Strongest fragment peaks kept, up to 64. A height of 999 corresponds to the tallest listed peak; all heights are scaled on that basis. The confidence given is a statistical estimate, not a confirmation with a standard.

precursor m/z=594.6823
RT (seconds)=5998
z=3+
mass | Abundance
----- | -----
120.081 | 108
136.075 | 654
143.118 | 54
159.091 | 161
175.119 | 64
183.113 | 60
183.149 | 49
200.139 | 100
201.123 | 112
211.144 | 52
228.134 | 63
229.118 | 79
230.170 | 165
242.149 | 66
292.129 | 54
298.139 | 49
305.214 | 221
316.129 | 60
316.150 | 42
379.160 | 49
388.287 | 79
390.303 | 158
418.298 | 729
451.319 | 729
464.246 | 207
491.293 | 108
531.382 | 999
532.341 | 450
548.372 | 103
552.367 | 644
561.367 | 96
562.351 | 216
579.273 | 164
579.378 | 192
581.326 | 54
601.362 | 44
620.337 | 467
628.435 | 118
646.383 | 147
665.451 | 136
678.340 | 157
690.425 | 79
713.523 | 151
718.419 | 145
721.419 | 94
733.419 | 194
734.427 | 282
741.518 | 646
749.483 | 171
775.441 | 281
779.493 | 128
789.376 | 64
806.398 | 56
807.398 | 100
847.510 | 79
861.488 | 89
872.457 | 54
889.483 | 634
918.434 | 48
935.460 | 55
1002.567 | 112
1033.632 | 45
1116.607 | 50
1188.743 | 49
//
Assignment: VESLSYQLLGLQK[+304.2071], very high
Modifications: a TMTpro tag on K13
Elemental formula: C75[13C]7H137N17[15N]2O24
Theoretical neutral mass: 1781.0259 Da
Precursor error: -0.5 ppm
Bond coverage: 5 of 12
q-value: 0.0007
Protein match: Lamin-B2 (Lmnb2, P21619)
Location: 292-304
Stretches of unproven order: V1-E2, L4-L9, G10-L11
Fragment annotation:
y1+ +K[+304.2071]: 451.319
y2+ +Q: 579.378
y4+ +GL: 749.483
b2+ +VE: 229.118
b3+ +S: 316.150
y2-H2O+: 561.367
y2-NH3+: 562.351
b3-H2O+: 298.139
b7-H2O+: 789.376
a2+: 201.123
internal SYQ: 379.160
imm(Y): 136.075
cleaved tag: 305.214

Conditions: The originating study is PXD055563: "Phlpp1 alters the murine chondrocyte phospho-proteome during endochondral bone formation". organism=Mus musculus. Experimental condition: material: chondrocytes; extract: total protein (unenriched); fraction: 09. Digestion: trypsin. The instrument was Orbitrap Fusion Lumos.